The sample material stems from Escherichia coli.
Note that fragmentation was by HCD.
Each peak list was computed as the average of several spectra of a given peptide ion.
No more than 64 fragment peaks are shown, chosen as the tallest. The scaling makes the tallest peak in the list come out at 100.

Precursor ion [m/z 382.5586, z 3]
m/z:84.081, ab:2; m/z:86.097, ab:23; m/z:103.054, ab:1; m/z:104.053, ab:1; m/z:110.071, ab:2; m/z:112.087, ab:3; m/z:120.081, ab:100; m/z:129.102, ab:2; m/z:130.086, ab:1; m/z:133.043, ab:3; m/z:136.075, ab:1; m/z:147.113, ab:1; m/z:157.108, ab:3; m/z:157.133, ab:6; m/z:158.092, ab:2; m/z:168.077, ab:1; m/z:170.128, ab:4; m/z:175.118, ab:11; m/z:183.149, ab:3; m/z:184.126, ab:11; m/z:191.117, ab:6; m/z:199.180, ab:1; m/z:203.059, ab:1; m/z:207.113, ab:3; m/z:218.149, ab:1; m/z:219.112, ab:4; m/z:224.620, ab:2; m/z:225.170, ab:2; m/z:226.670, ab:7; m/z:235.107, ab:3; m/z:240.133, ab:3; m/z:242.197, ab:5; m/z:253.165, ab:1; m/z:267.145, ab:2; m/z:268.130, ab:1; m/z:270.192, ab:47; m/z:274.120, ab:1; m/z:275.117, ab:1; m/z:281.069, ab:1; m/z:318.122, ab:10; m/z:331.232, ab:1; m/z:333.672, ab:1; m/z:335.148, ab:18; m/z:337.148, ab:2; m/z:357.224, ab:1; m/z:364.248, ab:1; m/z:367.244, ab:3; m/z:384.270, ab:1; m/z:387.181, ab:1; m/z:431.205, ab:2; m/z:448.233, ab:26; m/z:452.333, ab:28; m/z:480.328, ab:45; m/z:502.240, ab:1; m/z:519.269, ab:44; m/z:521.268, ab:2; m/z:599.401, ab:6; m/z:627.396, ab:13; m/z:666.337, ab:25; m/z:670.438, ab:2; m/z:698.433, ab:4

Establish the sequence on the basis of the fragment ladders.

At charge 3+, a precursor m/z of 382.5586 gives a neutral mass of 1144.654 Da.

y-ion series, C-terminus onward, starting at 19.018 (water plus a proton):
y1 175.118: +156.100 = R
y? 335.148: +160.030 = possibly C + G
y? 448.233: +113.085 = L/I
y? 519.269: +71.036 = A
y? 666.337: +147.068 = F
Gap between the last y ion and the whole peptide (MH+): 479.32 = a gap, left open

Here is the b series, read from the N-terminus and starting from a proton (1.007):
b2 270.192: +269.185 = possibly L/I + R
b3 367.244: +97.052 = P
b4 480.328: +113.084 = L/I
b5 627.396: +147.068 = F
b6 698.433: +71.037 = A
The whole peptide (MH+ - H2O) lies 429.22 above the last b ion, matching a gap, left open

So far the sequence reads <gap 269.185>PLFAL<gap 160.030>R, with masses in place of the unread parts. L is written for L/I.

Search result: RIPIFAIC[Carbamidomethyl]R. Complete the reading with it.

269.185 = RI (calculated 269.185)
160.030 = C[Carbamidomethyl] (calculated 160.031)
Peptide mass: 1144.654 Da (calculated).

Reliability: almost certain
What each peak is:
Imm-L/I	86.097
Imm-R-NH3	112.087
Imm-F	120.081
Imm-C(cam)	133.043
y1-H2O	157.108
y1-NH3	158.092
y2++	168.077
y1	175.118
b3++	184.126
FA-CO internal	191.117
FA internal	219.112
y3++	224.620
a2	242.197
b2-NH3	253.165
b2	270.192
IC[Carbamidomethyl] internal	274.120
y2-NH3	318.122
y5++	333.672
y2	335.148
b3	367.244
y3-NH3	431.205
y3	448.233
a4	452.333
b4	480.328
y4-NH3	502.240
y4	519.269
a5	599.401
b5	627.396
y5	666.337
a6	670.438
b6	698.433